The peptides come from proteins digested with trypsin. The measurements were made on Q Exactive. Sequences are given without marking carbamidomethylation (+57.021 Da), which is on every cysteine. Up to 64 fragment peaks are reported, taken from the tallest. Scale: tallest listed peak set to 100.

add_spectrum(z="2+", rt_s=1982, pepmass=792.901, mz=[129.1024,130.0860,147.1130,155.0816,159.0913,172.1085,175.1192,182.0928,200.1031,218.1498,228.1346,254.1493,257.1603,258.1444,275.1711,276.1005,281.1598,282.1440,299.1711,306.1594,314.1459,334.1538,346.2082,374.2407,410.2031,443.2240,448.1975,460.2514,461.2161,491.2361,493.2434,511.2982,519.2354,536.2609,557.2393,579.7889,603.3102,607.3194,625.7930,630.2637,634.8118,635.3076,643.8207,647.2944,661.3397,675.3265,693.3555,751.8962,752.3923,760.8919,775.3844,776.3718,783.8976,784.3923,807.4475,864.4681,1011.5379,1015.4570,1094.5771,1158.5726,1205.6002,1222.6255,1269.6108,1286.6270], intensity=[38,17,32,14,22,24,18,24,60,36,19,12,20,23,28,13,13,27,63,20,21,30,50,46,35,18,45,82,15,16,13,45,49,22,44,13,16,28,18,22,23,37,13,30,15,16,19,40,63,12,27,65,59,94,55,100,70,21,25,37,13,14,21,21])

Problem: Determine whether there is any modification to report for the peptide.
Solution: Yes, as follows: oxidation on M5.

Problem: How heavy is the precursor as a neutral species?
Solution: 1583.787 Da = 2 × (m/z − 1.00728).

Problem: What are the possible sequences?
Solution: QAVQM(+15.99)FGPAQHGVAK 99%

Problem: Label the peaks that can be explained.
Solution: 129.1024 is y1-H2O; 130.0860 is y1-NH3; 147.1130 is y1; 155.0816 is int(GP); 172.1085 is a2; 182.0928 is b2-H2O; 200.1031 is b2; 218.1498 is y2; 228.1346 is int(VQ); 276.1005 is int(QM(+15.99)); 281.1598 is b3-H2O; 282.1440 is b3-NH3; 299.1711 is b3; 374.2407 is y4; 410.2031 is b4-NH3; 491.2361 is int(PAQHG); 511.2982 is y5; 557.2393 is b5-NH3; 579.7889 is y11^2+; 625.7930 is b12-H2O^2+; 635.3076 is y12-NH3^2+; 643.8207 is y12^2+; 675.3265 is b13-H2O^2+; 693.3555 is y13^2+; 783.8976 is precursor-H2O^2+; 784.3923 is precursor-NH3^2+; 807.4475 is y8; 864.4681 is y9; 1011.5379 is y10; 1094.5771 is y11-CH4SO; 1158.5726 is y11; 1222.6255 is y12-CH4SO; 1269.6108 is y12-NH3; 1286.6270 is y12